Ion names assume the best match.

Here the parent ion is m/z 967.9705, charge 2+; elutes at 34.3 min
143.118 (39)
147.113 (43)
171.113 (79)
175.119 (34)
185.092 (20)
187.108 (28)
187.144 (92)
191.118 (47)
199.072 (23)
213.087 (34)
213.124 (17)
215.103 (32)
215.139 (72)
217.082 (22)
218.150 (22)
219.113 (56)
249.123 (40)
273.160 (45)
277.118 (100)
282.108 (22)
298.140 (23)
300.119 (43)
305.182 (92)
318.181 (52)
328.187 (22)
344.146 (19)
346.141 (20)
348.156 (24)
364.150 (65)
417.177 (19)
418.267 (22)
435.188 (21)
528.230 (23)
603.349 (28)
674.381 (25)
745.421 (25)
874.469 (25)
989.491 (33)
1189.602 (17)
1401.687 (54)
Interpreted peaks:
* 147.113 = y(1)
* 218.150 = y(2)
* 305.182 = y(3)
* 418.267 = y(4)
* 603.349 = y(6)
* 674.381 = y(7)
* 745.421 = y(8)
* 874.469 = y(9)
* 989.491 = y(10)
* 1189.602 = y(12)
* 1401.687 = y(14)
* 171.113 = b(2)
* 318.181 = b(3)
* 143.118 = a(2)
* 282.108 = internal-SPD-H2O
* 300.119 = internal-SPD
* 346.141 = internal-FES-H2O
* 348.156 = internal-AFE
* 364.150 = internal-FES
* 435.188 = internal-AFES
* 528.230 = internal-PDSLD
Rank 1: VAFESPDSLDEAANAISAK, secure
PTMs: none; Chemical formula: C83H131N21O32; Theoretical neutral mass: 1933.9269 Da; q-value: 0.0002; Observed mass: 1933.926 Da; Residues the ladder does not order: V1-A2, E4-S5, P6-D7, S8-L9, N14-A15

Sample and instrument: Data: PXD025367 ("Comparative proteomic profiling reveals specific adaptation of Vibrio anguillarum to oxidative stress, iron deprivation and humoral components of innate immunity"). Sample from Vibrio anguillarum. Proteolytic enzyme: trypsin. Which instrument and fragmentation? Q Exactive and HCD.